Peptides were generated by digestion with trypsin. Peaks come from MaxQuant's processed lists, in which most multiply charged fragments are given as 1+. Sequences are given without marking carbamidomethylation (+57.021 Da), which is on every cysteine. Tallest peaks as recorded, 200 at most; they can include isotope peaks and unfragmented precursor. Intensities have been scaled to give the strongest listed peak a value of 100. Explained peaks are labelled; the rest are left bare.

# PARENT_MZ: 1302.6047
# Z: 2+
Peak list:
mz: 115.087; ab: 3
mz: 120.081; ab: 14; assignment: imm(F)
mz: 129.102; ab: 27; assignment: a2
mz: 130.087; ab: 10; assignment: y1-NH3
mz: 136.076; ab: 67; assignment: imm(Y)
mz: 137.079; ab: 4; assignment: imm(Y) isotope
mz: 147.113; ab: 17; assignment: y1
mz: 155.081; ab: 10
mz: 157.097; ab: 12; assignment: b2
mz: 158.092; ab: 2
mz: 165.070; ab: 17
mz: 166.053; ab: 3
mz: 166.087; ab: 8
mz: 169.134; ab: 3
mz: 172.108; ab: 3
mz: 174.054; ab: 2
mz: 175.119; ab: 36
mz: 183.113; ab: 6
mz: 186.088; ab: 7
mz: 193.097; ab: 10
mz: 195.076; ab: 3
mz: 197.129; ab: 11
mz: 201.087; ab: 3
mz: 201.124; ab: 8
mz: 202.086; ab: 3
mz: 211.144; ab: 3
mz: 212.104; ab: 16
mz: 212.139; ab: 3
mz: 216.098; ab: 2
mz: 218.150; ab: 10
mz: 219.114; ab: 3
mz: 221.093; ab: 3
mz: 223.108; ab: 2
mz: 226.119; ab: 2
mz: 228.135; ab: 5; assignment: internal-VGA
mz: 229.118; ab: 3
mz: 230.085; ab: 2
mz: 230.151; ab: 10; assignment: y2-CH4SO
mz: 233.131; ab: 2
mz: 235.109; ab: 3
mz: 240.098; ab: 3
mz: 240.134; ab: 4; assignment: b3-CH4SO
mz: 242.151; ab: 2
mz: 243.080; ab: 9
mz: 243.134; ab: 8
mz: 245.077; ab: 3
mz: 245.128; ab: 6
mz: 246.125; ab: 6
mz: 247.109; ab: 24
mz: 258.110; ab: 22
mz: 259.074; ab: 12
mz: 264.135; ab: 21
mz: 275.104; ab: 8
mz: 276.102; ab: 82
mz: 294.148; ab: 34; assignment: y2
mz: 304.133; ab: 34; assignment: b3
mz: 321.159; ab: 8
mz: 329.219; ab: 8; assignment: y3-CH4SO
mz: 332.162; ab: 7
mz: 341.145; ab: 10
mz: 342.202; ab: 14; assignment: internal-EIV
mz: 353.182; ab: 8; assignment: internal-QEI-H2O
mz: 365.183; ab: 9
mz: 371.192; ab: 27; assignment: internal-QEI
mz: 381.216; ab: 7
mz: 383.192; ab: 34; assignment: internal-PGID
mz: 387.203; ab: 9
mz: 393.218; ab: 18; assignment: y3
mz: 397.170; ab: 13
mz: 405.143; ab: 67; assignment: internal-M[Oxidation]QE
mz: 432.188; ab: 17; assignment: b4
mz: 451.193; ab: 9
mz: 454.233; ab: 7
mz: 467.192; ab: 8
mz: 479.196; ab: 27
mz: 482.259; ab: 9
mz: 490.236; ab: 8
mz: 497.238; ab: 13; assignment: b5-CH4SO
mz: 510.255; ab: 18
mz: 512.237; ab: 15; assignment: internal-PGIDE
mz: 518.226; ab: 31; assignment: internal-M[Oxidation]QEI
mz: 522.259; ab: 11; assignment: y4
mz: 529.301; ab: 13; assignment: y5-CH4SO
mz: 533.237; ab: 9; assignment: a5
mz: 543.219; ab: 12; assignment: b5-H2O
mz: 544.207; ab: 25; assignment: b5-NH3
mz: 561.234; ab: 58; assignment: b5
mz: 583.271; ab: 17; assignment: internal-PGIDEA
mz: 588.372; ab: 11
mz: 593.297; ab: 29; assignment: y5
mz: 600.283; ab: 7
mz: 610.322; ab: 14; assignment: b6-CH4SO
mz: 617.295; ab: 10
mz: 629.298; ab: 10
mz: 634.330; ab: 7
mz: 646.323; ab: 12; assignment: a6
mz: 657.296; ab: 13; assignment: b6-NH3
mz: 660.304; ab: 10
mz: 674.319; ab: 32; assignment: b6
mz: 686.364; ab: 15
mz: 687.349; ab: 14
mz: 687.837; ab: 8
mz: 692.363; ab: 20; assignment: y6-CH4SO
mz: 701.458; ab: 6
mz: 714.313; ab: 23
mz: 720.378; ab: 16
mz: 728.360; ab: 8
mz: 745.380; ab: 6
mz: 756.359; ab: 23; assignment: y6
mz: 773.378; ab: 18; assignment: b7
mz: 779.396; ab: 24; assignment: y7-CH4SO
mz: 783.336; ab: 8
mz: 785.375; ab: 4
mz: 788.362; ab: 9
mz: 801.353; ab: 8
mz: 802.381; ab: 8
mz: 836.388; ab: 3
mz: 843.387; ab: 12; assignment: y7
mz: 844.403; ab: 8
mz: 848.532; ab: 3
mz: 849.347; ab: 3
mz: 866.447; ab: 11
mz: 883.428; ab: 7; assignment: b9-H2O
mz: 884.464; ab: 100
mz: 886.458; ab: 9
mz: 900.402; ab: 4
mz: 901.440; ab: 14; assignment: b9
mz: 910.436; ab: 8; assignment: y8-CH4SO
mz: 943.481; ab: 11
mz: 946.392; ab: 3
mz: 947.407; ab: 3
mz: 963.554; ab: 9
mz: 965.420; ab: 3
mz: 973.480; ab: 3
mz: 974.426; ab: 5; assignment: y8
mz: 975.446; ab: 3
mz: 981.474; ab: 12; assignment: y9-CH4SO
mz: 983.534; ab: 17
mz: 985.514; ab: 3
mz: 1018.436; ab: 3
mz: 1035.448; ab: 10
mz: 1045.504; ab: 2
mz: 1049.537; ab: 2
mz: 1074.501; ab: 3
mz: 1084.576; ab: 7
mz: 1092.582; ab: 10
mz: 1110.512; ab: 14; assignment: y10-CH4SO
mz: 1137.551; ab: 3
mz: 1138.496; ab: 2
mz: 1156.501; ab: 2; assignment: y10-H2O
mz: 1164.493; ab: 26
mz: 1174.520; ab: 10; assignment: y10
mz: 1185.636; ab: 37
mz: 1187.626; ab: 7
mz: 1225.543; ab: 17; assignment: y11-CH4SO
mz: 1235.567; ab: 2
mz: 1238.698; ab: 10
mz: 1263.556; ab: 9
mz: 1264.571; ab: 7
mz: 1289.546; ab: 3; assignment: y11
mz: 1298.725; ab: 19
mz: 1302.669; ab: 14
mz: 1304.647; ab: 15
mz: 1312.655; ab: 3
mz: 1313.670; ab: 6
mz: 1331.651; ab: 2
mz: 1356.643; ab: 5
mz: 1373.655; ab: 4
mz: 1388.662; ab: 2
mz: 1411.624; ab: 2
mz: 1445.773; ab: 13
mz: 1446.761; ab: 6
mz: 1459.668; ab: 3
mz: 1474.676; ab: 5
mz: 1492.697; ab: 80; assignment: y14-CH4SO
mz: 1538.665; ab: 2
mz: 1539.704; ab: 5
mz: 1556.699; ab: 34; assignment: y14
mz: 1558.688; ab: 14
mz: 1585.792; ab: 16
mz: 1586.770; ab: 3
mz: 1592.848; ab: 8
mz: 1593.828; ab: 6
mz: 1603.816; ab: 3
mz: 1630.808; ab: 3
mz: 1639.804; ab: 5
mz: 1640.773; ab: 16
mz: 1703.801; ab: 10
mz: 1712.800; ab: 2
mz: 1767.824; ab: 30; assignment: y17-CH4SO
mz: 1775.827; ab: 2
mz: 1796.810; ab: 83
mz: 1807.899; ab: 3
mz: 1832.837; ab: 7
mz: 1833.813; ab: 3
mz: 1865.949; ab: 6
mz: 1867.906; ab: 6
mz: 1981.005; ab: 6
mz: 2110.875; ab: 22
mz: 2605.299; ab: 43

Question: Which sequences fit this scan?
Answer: GVM[Oxidation]QEIVGAFPGIDEAMSYAEVM[Oxidation]K
ID confidence: near certain

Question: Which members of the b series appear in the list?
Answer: b2, b3, b4, b5, b6, b7 and b9.